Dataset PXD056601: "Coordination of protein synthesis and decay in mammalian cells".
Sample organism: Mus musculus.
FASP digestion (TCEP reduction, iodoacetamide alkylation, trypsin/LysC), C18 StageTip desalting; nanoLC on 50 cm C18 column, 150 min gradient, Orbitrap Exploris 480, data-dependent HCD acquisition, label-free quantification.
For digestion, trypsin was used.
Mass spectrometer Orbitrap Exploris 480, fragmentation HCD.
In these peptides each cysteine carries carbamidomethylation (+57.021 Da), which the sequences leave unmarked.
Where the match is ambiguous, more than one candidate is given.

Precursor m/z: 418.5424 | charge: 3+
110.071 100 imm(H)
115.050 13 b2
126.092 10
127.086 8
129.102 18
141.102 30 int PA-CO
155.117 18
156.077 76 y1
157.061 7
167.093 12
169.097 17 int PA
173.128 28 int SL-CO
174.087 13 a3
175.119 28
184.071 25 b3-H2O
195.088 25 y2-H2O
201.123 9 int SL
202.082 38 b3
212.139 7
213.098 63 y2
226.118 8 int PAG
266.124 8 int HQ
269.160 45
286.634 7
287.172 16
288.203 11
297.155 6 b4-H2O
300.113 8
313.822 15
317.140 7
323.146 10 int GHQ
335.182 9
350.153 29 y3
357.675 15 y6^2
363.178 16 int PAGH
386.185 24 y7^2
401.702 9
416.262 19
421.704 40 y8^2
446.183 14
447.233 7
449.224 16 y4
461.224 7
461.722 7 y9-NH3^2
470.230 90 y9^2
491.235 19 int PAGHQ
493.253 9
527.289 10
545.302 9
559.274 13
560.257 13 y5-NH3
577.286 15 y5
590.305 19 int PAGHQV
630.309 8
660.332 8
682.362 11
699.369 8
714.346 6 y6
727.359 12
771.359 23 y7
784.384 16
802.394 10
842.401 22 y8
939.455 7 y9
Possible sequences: {"GGSLPAGHQVHGH": "99%"}
Modifications: none; Formula: C53H80N20O16; Calculated mass: 1252.6061 Da; Share of listed intensity explained: 68%; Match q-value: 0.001; Protein: Basement membrane-specific heparan sulfate proteoglycan core protein (Hspg2, Q05793); Taxon: Mus musculus; Specificity: one end was not made by the enzyme; Order not fixed by the main ion series: none